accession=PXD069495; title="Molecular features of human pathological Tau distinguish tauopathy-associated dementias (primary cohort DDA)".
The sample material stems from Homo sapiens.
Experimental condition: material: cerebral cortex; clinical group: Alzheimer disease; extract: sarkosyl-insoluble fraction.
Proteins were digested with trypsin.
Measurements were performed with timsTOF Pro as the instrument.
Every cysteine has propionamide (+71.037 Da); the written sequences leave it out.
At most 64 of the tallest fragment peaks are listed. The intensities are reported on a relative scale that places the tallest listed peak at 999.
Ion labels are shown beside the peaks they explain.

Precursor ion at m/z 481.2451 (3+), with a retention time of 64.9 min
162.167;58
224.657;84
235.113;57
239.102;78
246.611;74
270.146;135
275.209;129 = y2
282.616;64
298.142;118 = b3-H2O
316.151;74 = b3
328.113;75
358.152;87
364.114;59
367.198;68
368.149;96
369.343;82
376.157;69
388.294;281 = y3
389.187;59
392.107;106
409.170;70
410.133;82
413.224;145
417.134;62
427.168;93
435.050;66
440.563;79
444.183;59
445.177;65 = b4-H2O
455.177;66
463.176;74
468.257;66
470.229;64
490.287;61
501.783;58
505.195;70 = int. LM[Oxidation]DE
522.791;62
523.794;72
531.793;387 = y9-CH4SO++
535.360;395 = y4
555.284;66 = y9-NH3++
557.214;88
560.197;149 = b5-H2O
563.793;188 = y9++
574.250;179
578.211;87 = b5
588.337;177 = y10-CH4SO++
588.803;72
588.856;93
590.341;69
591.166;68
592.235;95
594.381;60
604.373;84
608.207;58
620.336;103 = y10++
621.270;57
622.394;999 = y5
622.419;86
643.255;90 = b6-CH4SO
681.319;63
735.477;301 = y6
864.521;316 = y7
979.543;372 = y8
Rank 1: DSLM[Oxidation]DEISFLKK [99%]
Modifications: oxidation on M4
Formula: C63H104N14O22S
Precursor error: -2.5 ppm
Matched intensity: 55%
Cleavages seen: 9 of 11
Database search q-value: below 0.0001
Source protein: Neurofilament light polypeptide (NEFL, P07196)
Location: 214-225
Termini: one end was not made by the enzyme